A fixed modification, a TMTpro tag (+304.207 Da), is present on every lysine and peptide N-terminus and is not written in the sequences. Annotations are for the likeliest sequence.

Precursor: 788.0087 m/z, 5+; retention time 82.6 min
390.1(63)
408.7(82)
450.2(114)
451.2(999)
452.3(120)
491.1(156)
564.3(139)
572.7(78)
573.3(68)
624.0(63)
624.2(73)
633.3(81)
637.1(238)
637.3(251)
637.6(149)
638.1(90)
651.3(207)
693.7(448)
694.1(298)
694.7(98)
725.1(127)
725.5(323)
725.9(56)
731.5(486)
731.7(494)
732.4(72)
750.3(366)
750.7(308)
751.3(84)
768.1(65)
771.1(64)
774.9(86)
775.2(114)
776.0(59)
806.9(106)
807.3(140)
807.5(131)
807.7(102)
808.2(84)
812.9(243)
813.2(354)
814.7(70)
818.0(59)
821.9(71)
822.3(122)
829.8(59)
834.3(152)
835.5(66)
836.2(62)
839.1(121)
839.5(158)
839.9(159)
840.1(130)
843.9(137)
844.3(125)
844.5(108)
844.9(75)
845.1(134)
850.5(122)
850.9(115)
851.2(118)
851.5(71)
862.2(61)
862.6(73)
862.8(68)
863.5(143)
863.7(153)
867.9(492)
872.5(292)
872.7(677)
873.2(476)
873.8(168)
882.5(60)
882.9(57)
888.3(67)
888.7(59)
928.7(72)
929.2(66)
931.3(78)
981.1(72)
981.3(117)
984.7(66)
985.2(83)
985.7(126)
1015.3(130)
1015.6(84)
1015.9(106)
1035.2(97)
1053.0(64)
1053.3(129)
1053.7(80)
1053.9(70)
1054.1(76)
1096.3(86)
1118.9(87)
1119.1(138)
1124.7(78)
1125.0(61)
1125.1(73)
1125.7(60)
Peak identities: 451.2 [y1] | 564.3 [y2] | 651.3 [y3] | 731.7 [y16^3+] | 834.3 [b5] | 981.3 [b6] | 813.2 [y18^3+ or y11^2+] | 1035.2 [b15^2+ or y23^3+] | 452.3 [y1 M+1]
Plausible peptides:
  DQQSAFYEILNMPNLNEEQRN[+0.9840]GFIQSLK (prob. 55%)
  DQQSAFYEILNMPNLNEEQR[+0.9840]NGFIQSLK (prob. 15%)
  DQQSAFYEILNMPNLNEEQRNGFIQ[+0.9840]SLK (prob. 10%)
  DQQSAFYEILNMPNLNEEQ[+0.9840]RNGFIQSLK (prob. 5%)
Localization is not certain.
Organism: Staphylococcus aureus
Neutral mass: 3935.007 Da

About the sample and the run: Sample: Homo sapiens. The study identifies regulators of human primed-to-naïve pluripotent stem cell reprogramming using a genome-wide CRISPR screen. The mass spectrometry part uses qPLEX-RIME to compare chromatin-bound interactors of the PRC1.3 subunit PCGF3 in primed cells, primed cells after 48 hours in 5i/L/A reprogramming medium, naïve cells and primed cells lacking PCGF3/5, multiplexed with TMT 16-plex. Sample conditions: material: pluripotent stem cell chromatin; extract: anti-PCGF3+5 chromatin immunoprecipitation (RIME). The protease here was trypsin. The spectra come from Orbitrap Fusion Lumos, and fragmentation was by CID. Fragments were measured at unit resolution, so match them within 0.5 m/z.